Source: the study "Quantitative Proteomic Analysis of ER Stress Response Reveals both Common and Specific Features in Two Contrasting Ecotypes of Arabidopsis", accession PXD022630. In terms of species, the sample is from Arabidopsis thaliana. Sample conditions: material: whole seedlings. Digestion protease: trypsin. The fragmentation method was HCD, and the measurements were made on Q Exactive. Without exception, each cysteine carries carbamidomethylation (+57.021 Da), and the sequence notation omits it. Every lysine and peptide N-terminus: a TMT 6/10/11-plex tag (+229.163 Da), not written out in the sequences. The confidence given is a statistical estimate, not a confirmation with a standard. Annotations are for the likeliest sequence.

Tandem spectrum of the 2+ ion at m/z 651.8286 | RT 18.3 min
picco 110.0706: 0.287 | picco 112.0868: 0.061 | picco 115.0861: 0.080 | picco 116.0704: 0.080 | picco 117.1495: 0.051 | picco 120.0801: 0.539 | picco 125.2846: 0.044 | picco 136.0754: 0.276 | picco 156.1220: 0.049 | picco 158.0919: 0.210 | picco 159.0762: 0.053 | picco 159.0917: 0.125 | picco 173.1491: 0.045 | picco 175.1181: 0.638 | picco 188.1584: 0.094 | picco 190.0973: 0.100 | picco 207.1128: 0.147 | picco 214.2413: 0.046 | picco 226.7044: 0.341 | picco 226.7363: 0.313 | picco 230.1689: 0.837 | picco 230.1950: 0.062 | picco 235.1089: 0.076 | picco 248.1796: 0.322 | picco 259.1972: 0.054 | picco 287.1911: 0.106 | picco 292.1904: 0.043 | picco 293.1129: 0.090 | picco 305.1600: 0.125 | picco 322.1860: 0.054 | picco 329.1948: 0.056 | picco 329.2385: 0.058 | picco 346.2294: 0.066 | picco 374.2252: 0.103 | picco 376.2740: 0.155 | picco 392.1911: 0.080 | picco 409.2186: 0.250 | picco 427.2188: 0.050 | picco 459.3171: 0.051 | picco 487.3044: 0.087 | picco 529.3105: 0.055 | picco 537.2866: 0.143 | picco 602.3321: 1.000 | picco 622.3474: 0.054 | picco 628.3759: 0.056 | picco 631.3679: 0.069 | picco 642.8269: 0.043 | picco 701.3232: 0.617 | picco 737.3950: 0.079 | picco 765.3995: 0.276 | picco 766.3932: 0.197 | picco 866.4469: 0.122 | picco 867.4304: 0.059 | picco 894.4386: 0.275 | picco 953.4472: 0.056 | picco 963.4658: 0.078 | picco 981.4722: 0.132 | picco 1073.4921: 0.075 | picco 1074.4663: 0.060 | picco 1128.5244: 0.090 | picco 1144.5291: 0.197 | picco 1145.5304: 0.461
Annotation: 175.1181 y1+, 322.1860 y2+, 409.2186 y3+, 701.3232 y5+, 287.1911 b1+, 374.2252 b2+, 487.3044 b3+, 602.3321 b4+, 765.3995 b5+, 894.4386 b6+, 981.4722 b7+, 1128.5244 b8+, 158.0919 y1-NH3+, 305.1600 y2-NH3+, 392.1911 y3-NH3+, 963.4658 b7-H2O+, 259.1972 a1+, 346.2294 a2+, 459.3171 a3+, 737.3950 a5+, 866.4469 a6+, 642.8269 parent-H2O++, 207.1128 int(SF-CO), 235.1089 int(SF), 293.1129 int(YE), 112.0868 immonium R-NH3, 120.0801 immonium F, 136.0754 immonium Y, 230.1689 cleaved tag, 766.3932 b5+ 13C
Hits:
1. GSLDYESFR (prob. 99%)
Elemental formula: C55[13C]4H88N13[15N]O19
Mass error: -2.2 ppm
Intensity explained: 64%
Measured neutral mass: 1301.643 Da
Residues whose order the peaks leave open: none